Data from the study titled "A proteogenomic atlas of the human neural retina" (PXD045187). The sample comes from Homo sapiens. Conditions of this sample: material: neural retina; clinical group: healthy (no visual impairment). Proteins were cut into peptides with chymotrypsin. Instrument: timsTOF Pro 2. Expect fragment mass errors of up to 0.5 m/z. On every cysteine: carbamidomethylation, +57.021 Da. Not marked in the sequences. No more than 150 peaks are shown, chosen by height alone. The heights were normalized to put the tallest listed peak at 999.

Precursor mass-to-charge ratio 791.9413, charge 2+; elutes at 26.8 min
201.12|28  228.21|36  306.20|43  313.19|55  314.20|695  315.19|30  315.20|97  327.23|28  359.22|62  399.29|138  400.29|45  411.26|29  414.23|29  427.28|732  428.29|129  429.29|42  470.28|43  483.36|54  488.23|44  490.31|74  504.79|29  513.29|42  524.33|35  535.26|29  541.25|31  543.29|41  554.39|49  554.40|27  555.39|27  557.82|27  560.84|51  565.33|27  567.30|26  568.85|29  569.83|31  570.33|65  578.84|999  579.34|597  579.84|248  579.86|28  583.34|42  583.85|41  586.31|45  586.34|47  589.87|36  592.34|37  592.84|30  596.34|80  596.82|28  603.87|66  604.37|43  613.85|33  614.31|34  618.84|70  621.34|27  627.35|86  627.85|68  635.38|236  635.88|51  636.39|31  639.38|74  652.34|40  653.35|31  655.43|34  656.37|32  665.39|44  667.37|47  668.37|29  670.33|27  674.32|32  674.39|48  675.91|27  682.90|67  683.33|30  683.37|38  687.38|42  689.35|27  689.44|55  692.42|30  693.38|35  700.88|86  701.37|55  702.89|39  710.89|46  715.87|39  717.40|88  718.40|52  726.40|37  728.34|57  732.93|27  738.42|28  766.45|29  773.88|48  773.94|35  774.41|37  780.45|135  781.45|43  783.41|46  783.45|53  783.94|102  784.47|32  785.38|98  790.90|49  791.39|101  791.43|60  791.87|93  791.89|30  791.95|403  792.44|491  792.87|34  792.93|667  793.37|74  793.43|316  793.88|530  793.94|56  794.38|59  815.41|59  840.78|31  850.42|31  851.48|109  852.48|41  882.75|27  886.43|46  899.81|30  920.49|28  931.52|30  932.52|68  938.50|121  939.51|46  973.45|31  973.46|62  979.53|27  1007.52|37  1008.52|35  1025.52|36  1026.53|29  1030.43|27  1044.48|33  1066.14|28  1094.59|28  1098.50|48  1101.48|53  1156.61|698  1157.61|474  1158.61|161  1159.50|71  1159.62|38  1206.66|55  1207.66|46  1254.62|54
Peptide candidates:
- AEIIPQNQKAIASSL	0.98
Calculated monoisotopic mass: 1581.8726 Da
Error: -2.9 ppm
Protein match: ATP synthase peripheral stalk subunit d, mitochondrial (ATP5PD, O75947)
Position in protein: 17-31
Protein's organism: Homo sapiens
Measured neutral mass: 1581.868 Da
Assignments: y3 (306.20), y5 (490.31), y7 (689.44), y9 (931.52), y11 (1156.61), y11(2+) (578.84), b3 (314.20), b4 (427.28), b5 (524.33), b6 (652.34), b7 (766.45), b11 (1206.66), a4 (399.29), b6-NH3 or y12(2+) (635.38), b4 iso1 (428.29), y11 iso1 (1157.61), b11 iso1 (1207.66)